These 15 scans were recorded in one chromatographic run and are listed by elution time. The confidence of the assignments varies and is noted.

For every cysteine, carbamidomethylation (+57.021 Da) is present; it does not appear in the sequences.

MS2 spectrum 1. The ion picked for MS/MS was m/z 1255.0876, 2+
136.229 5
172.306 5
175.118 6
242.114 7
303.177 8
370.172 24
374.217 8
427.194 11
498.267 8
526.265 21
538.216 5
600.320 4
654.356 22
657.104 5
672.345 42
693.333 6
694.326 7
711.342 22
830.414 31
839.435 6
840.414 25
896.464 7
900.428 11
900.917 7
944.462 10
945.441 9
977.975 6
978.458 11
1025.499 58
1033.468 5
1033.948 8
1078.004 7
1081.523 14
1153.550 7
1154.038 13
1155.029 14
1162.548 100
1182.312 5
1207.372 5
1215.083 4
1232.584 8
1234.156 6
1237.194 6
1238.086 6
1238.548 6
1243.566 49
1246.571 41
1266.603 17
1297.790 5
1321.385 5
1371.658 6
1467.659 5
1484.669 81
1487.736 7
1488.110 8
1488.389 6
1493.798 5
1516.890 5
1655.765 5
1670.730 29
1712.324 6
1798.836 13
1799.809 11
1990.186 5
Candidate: GQP(ox)GAQGVKGEP(ox)GAP(ox)GENGTP(ox)GQAGAR 70% / anything else 30%
Identified fragments:
  175.12 y1
  242.11 internal QP(ox)
  303.18 y3
  370.17 internal QP(ox)GA
  374.22 y4
  427.19 b5
  526.27 internal P(ox)GAQGV
  538.22 b6-NH3
  672.35 y7
  693.33 b8-H2O
  694.33 b8-NH3
  711.34 b8
  830.41 y9
  839.44 b9
  896.46 b10
  944.46 y10
  977.98 y21 2+
  1025.50 b11
  1033.47 y22-NH3 2+
  1153.55 y25-H2O 2+
  1154.04 y25-NH3 2+
  1162.55 y25 2+
  1243.57 y13
  1246.57 precursor-NH3 2+
  1266.60 b14
  1467.66 y16-NH3
  1484.67 y16
  1670.73 y18
  1798.84 y19

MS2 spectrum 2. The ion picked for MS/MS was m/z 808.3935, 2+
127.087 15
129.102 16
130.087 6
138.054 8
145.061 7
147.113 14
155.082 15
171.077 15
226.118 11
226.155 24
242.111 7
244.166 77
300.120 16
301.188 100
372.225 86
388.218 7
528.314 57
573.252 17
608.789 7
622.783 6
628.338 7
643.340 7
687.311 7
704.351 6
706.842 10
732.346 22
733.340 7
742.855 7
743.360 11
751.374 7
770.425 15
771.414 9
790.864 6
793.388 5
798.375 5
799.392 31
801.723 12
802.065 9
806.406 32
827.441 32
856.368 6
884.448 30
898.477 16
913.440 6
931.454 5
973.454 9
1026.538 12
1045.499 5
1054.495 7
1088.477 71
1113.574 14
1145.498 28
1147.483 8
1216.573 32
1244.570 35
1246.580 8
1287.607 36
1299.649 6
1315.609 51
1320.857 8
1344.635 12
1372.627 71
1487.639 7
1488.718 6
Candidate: GGP(ox)GSRGFP(ox)GADGVAGPK 65% / anything else 35%
Identified fragments:
  127.09 internal GP-CO
  129.10 y1-H2O
  130.09 y1-NH3
  145.06 internal GS
  147.11 y1
  155.08 internal GP
  171.08 internal GP(ox)
  226.12 internal AGP
  226.16 y2-H2O
  242.11 internal P(ox)GA
  244.17 y2
  301.19 y3
  372.23 y4
  528.31 y6
  573.25 b13 2+
  622.78 b14 2+
  643.34 y7
  704.35 a8
  732.35 b8
  742.86 y16-NH3 2+
  743.36 y16-NH3 2+ M+1
  751.37 y16 2+
  799.39 precursor-H2O 2+
  884.45 y10
  973.45 b11
  1088.48 b12
  1145.50 b13
  1216.57 a14
  1244.57 b14
  1287.61 a15
  1315.61 b15
  1344.64 a16
  1372.63 b16

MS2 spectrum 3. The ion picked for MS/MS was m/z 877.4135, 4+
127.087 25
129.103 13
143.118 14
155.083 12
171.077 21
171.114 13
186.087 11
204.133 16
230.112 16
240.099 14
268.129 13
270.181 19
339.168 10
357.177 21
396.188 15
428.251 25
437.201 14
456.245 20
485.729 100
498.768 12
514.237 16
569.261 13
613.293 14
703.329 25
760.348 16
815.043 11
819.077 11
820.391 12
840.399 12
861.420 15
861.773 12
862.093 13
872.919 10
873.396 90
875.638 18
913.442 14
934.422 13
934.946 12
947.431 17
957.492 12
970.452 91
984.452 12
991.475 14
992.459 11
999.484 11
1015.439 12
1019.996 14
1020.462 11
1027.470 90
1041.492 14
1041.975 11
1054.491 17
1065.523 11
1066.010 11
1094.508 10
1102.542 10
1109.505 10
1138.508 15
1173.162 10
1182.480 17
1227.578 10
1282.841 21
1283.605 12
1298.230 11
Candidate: GQAGEP(ox)GIAGFKGDQGPKGETGPAGPQGAP(ox)GP(ox)AGEEGK 30% / anything else 70%
Identified fragments:
  129.10 y1-H2O
  186.09 b2
  204.13 y2
  240.10 b3-NH3
  437.20 y9 2+
  703.33 y7
  760.35 y8
  872.92 precursor-H2O 4+
  873.40 y9
  984.45 b11-NH3
  991.48 b21-NH3 2+
  1020.00 b22-NH3 2+
  1094.51 y24-H2O 2+
  1283.61 y14

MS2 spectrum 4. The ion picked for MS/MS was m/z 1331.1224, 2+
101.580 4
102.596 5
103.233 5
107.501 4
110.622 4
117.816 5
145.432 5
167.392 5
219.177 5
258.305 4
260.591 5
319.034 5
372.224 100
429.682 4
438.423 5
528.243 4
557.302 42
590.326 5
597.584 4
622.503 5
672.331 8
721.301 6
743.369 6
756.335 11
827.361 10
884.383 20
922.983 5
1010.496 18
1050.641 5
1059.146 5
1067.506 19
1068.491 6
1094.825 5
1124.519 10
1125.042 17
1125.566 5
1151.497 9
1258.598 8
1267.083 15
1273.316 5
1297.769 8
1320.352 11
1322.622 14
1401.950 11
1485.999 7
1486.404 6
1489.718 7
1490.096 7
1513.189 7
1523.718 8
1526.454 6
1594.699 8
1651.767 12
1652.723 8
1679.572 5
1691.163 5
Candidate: GAP(ox)GDRGEAGPP(ox)GPAGFAGPP(ox)GADGQPGAK 35% / anything else 65%
Identified fragments:
  372.22 y4
  557.30 y6
  672.33 y7
  743.37 y8
  756.34 b8
  827.36 b9
  884.38 b10
  1010.50 y11
  1067.51 y12
  1124.52 y25 2+
  1151.50 b13
  1258.60 y28-NH3 2+
  1267.08 y28 2+
  1322.62 precursor-NH3 2+
  1594.70 b18
  1651.77 b19

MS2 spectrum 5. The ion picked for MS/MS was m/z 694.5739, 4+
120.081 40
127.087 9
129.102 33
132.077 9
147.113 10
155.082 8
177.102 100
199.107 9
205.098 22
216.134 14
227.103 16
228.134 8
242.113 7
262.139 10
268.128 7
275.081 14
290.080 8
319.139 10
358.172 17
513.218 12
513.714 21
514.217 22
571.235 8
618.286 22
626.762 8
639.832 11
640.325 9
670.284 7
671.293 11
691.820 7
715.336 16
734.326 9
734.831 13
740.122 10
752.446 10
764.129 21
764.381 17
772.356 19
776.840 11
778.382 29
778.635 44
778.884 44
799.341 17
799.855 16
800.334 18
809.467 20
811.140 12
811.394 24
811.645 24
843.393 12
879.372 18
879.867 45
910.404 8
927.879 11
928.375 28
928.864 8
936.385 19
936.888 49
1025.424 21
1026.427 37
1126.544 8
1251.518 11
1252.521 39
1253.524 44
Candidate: QGPSGSSGERGPP(ox)GPMGPP(ox)GLAGPP(ox)GESGR 30% / anything else 70%
Identified fragments:
  358.17 y7 2+
  514.22 b6
  618.29 y6
  715.34 y7
  772.36 y8
  776.84 b17 2+
  843.39 y9
  910.40 b20 2+
  1126.54 y12

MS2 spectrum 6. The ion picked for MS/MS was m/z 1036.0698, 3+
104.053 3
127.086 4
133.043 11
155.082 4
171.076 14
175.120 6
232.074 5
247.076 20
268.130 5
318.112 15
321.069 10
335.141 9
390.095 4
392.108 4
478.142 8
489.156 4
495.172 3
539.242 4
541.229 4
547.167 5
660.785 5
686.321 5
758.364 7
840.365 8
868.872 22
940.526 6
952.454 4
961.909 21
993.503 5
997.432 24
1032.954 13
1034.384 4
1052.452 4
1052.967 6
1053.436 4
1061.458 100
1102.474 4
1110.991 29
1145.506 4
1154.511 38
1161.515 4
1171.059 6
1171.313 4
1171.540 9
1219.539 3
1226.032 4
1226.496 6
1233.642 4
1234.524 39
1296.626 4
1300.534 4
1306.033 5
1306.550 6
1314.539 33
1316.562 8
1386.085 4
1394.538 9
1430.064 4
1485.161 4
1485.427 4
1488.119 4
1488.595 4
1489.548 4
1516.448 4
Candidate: MDACCCSVGAAWGTEECEECPLRNSR as its M+1 isotope 99%
Theoretical neutral mass: 3104.1973 Da
Share of listed intensity explained: 70%
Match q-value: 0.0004
Order not fixed by the main ion series: M1-D2, T14-E16, C17-S25
Identified fragments:
  104.05 Imm-M
  133.04 Imm-C(cam)
  175.12 y1
  232.07 internal AC
  247.08 b2
  318.11 b3
  321.07 internal CC
  392.11 internal ACC
  478.14 b4
  660.79 y10 2+
  840.37 y13 2+
  868.87 y14 2+
  961.91 y15 2+
  997.43 y16 2+
  1032.95 y17 2+
  1052.45 y18-H2O 2+
  1061.46 y18 2+
  1102.47 y19-NH3 2+
  1110.99 y19 2+
  1145.51 y20-H2O 2+
  1154.51 y20 2+
  1234.52 y21 2+
  1306.03 y22-NH3 2+
  1314.54 y22 2+
  1394.54 y23 2+
  1430.06 y24 2+

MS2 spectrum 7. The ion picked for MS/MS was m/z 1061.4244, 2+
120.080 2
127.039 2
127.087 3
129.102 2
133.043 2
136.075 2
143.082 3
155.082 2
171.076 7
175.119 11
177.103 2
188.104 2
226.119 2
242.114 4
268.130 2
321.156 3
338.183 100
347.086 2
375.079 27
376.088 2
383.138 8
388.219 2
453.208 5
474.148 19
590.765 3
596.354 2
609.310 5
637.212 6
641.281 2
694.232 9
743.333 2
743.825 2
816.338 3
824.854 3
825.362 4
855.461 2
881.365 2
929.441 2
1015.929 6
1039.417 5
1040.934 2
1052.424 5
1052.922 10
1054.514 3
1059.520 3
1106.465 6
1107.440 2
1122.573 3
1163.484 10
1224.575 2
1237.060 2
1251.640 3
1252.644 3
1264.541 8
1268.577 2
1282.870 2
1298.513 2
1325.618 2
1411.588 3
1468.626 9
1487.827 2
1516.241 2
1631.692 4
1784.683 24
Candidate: unassigned

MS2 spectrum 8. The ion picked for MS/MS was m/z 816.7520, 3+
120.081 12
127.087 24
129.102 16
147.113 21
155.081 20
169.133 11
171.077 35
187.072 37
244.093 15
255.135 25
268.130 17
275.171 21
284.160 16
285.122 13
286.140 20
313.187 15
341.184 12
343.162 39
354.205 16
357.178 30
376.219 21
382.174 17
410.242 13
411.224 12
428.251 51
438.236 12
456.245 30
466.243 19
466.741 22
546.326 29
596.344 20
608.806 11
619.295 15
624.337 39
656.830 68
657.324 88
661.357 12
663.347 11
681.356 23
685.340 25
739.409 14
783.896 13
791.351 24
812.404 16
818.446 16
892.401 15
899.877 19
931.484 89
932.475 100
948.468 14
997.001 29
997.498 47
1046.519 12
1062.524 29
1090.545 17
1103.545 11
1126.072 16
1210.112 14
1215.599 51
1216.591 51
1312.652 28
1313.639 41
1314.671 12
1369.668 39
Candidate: GEVGLP(ox)GLSGPVGPP(ox)GNP(ox)GTNGLTGAK 70% / anything else 30%
Identified fragments:
  129.10 y1-H2O
  147.11 y1
  187.07 b2
  268.13 b3-H2O
  275.17 y3
  284.16 internal GLP(ox)
  285.12 internal P(ox)GN
  286.14 b3
  341.18 internal GLP(ox)G
  343.16 b4
  376.22 y4
  382.17 internal PP(ox)GN
  428.25 a5
  438.24 b5-H2O
  456.25 b5
  466.24 y10 2+
  466.74 y10 2+ M+1
  546.33 y6
  656.83 y14 2+
  685.34 y15 2+
  818.45 y9
  931.48 y10
  997.00 y22 2+
  997.50 y22 2+ M+1
  1215.60 y13
  1216.59 y13 M+1
  1312.65 y14
  1369.67 y15

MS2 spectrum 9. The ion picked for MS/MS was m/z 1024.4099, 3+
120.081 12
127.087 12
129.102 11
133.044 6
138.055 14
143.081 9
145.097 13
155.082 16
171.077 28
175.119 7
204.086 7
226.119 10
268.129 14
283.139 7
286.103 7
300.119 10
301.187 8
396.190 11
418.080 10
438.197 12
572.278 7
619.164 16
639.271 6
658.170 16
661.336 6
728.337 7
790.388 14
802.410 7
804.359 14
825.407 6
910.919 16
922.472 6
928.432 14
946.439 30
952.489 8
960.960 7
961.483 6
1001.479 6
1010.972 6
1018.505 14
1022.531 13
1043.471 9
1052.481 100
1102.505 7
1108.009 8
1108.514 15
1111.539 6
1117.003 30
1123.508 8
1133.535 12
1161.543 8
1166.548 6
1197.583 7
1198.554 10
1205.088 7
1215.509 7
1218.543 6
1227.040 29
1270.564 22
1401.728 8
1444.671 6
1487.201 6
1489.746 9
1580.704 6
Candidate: CN(-nh3)CNSGYEPDASGRNCIDIDECLVNR 55% / CNCN(-nh3)SGYEPDASGRNCIDIDECLVNR 20% / anything else 25%
Identified fragments under the best match:
  133.04 a1
  175.12 y1
  418.08 b3
  619.16 b5
  658.17 b6-H2O
  661.34 y5
  790.39 y6
  910.92 y15 2+
  946.44 y16 2+
  1001.48 y8-NH3
  1018.51 y8
  1043.47 y18-H2O 2+
  1052.48 y18 2+
  1108.01 y19-H2O 2+
  1108.51 y19-H2O 2+ M+1
  1117.00 y19 2+
  1133.54 y9
  1198.55 y20 2+
  1218.54 y21-NH3 2+
  1227.04 y21 2+
  1270.56 y22 2+

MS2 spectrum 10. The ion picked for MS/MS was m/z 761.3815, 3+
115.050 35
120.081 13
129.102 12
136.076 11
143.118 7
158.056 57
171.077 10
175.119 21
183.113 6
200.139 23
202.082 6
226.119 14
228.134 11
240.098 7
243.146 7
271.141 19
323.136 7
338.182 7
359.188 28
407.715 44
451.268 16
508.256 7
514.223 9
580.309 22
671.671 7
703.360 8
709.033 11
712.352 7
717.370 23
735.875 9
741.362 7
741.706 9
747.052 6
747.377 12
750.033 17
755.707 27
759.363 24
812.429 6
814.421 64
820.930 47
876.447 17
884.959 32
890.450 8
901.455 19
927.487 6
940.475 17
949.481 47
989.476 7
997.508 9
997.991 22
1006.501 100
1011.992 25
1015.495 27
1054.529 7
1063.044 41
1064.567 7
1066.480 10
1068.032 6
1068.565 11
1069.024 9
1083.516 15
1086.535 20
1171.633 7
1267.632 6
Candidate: (carb)-NLNEQGLRDIANSPHELYR 90%
Theoretical neutral mass: 2281.1200 Da
Precursor error: +1.2 ppm
Share of listed intensity explained: 72%
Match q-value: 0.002
Order not fixed by the main ion series: G6-L7, R8-D9
Identified fragments:
  136.08 Imm-Y
  158.06 b1
  175.12 y1
  200.14 internal LN-CO
  202.08 internal NS
  228.13 internal LN
  243.15 a2
  271.14 b2
  338.18 y2
  359.19 y5 2+
  407.72 y6 2+
  451.27 y3
  508.26 y8 2+
  514.22 b4
  580.31 y4
  709.03 y18 3+
  717.37 y5
  735.88 y12 2+
  755.71 precursor-NH3 3+
  814.42 y6
  820.93 y14 2+
  876.45 y15-NH3 2+
  884.96 y15 2+
  901.46 y7
  940.48 y16-H2O 2+
  949.48 y16 2+
  997.99 y17-NH3 2+
  1006.50 y17 2+
  1015.50 y8
  1063.04 y18 2+
  1083.52 b9
  1086.54 y9
  1267.63 b11

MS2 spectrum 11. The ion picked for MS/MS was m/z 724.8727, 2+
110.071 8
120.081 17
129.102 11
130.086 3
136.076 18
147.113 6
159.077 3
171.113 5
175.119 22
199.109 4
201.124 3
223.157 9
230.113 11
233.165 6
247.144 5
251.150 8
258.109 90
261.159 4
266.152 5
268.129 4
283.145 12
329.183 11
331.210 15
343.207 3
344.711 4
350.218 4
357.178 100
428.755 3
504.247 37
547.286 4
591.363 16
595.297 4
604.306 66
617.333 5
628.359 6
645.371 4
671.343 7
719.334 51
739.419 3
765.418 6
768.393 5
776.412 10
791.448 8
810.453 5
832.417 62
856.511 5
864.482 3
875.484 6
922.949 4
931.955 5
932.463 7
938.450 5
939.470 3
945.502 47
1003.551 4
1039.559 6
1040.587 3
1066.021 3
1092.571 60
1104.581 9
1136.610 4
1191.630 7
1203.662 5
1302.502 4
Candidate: (carb)-DVVFLIDGSEGVR 85% / anything else 15%
Theoretical neutral mass: 1447.7307 Da
Precursor error: +0.1 ppm
Share of listed intensity explained: 70%
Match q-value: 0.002
Order not fixed by the main ion series: D1-V2, S9-E10, G11-V12
Identified fragments:
  120.08 Imm-F
  175.12 y1
  230.11 a2
  233.17 internal FL-CO
  247.14 internal VF
  258.11 b2
  261.16 internal FL
  329.18 a3
  331.21 y3
  357.18 b3
  504.25 b4
  547.29 y5
  604.31 y6
  617.33 b5
  719.33 y7
  832.42 y8
  945.50 y9
  1092.57 y10
  1191.63 y11

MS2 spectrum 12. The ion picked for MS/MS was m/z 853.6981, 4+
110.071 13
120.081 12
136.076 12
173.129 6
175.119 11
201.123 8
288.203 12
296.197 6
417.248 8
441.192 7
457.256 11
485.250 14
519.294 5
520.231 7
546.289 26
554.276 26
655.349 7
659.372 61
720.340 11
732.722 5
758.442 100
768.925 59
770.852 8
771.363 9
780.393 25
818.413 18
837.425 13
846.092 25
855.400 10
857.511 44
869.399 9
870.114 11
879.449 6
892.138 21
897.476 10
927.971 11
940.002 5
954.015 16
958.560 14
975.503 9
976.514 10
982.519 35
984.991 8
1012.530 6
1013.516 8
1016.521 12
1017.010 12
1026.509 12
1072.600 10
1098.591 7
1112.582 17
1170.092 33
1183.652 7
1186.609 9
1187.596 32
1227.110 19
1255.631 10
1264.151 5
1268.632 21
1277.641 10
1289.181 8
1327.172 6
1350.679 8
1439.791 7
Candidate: VTFHPTGDDRRLGELVLGPYDNTVVLEELR as its M+1 isotope 99%
Theoretical neutral mass: 3409.7630 Da
Share of listed intensity explained: 60%
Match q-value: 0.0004
Order not fixed by the main ion series: V1-T2, F3-H4, P5-D8, D9-V16
Identified fragments:
  110.07 Imm-H
  120.08 Imm-F
  136.08 Imm-Y
  173.13 a2
  175.12 y1
  201.12 b2
  288.20 y2
  417.25 y3
  457.26 a4
  485.25 b4
  546.29 y4
  655.35 b18 3+
  659.37 y5
  758.44 y6
  780.39 b21 3+
  818.41 b22 3+
  855.40 b8
  857.51 y7
  897.48 b16 2+
  954.02 b17 2+
  958.56 y8
  982.52 b18 2+
  1072.60 y9
  1112.58 b20 2+
  1170.09 b21 2+
  1227.11 b22 2+
  1268.63 b23-H2O 2+
  1277.64 b23 2+
  1327.17 b24 2+
  1350.68 y11

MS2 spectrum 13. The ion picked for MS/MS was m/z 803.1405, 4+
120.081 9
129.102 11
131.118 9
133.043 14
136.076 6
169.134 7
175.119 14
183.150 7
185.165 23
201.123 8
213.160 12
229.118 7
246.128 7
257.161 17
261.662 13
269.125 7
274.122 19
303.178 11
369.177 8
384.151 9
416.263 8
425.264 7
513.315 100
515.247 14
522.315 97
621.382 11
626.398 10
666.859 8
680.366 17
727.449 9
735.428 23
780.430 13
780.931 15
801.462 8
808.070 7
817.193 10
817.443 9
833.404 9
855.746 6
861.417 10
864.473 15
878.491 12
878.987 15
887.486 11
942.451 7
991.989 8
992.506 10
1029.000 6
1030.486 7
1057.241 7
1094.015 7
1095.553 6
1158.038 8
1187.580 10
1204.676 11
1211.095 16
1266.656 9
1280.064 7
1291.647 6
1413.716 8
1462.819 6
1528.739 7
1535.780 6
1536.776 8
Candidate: IN(deam)GTQICPNNLVAFHDFSSDLENVPHLR as its M+1 isotope 75% / IN(deam)GTQICPN(deam)NLVAFHDFSSDLENVPHLR 5% / IN(deam)GTQICPNN(deam)LVAFHDFSSDLENVPHLR 5%
Identified fragments under the best match:
  120.08 Imm-F
  133.04 Imm-C(cam)
  175.12 y1
  201.12 a2
  229.12 b2
  261.66 y4 2+
  369.18 b4-H2O
  425.26 y3
  515.25 b5
  522.32 y4
  621.38 y5
  735.43 y6
  833.40 y14 2+
  864.47 y7
  942.45 y16 2+
  991.99 y17 2+
  1211.10 y21 2+
  1266.66 y11
  1413.72 y12
  1528.74 y13

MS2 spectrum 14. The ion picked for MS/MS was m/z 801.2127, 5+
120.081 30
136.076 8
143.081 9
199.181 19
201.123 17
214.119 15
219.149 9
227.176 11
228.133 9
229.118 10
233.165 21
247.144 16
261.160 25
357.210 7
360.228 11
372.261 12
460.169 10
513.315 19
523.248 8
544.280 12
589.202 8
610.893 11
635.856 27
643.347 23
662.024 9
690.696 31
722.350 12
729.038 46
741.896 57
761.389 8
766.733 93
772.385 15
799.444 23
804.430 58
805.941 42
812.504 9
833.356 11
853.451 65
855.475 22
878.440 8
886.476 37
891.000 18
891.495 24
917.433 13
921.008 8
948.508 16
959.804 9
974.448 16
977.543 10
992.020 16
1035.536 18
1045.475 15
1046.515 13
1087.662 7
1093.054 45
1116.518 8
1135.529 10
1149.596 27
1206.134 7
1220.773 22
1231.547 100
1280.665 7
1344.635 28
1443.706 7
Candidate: YPPSVVESDAADIVFLIDSSDAVKPDGIAHIRDFVSR as its M+1 isotope 80% / PYPSVVESDAADIVFLIDSSDAVKPDGIAHIRDFVSR as its M+1 isotope 20%
Identified fragments under the best match:
  120.08 Imm-F
  136.08 Imm-Y
  143.08 internal AA
  199.18 internal LI-CO
  201.12 internal VE-CO
  219.15 internal VF-CO
  227.18 internal LI
  229.12 internal VE
  233.17 internal FL-CO
  247.14 internal VF
  261.16 internal FL
  360.23 internal IVF
  544.28 b5
  635.86 y11 2+
  643.35 b6
  690.70 y19 3+
  729.04 y20 3+
  741.90 y13 2+
  766.73 y21 3+
  772.39 b7
  804.43 y22 3+
  805.94 y14 2+
  853.45 y23 3+
  855.48 y15 2+
  886.48 y24 3+
  891.00 y16 2+
  891.50 y16 2+ M+1
  948.51 y17 2+
  974.45 b9
  992.02 y18 2+
  1035.54 y19 2+
  1045.48 b10
  1093.05 y20 2+
  1116.52 b11
  1149.60 y21 2+
  1206.13 y22 2+
  1231.55 b12
  1344.64 b13
  1443.71 b14

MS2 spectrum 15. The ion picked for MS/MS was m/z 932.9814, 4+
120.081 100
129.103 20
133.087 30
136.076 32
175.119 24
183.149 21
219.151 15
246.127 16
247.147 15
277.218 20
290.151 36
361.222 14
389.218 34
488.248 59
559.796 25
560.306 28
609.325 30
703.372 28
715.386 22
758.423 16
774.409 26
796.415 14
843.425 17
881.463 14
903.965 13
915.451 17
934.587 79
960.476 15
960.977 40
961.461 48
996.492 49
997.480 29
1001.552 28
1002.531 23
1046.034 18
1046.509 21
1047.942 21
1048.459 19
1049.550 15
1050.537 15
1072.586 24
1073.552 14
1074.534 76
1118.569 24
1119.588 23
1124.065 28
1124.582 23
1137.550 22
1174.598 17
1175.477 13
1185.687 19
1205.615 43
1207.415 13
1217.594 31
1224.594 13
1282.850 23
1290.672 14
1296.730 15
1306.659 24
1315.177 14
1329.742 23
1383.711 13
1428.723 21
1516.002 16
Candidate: AAFVIQQSGFSVFVVGVADVDYNELANIASKPSER as its M+1 isotope 98%
Theoretical neutral mass: 3726.8893 Da
Share of listed intensity explained: 45%
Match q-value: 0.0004
Order not fixed by the main ion series: A1-F3, I5-Q7, S8-F10, S11-V14, D19-D21, N23-L25, N27-I28, S30-K31, P32-E34
Identified fragments:
  120.08 Imm-F
  136.08 Imm-Y
  175.12 y1
  219.15 internal FV-CO
  247.15 internal FV
  290.15 b3
  361.22 a4
  389.22 b4
  488.25 y4
  703.37 y6
  758.42 b7
  774.41 y7
  796.42 y14 2+
  960.98 y17 2+
  996.49 y18 2+
  1001.55 y9
  1046.03 y19 2+
  1049.55 b10
  1072.59 y10
  1074.53 y20 2+
  1118.57 b11-H2O
  1124.07 y21 2+
  1428.72 y13

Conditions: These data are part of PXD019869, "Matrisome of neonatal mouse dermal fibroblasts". In terms of species, the sample is from Mus musculus. Experimental condition: material: extracellular matrix deposited by neonatal dermal fibroblasts; genotype: wild type; extract: decellularized matrix, urea solubilized, deglycosylated, Lys-C/trypsin digest. The proteins were cleaved with trypsin. Measured on LTQ Orbitrap Velos.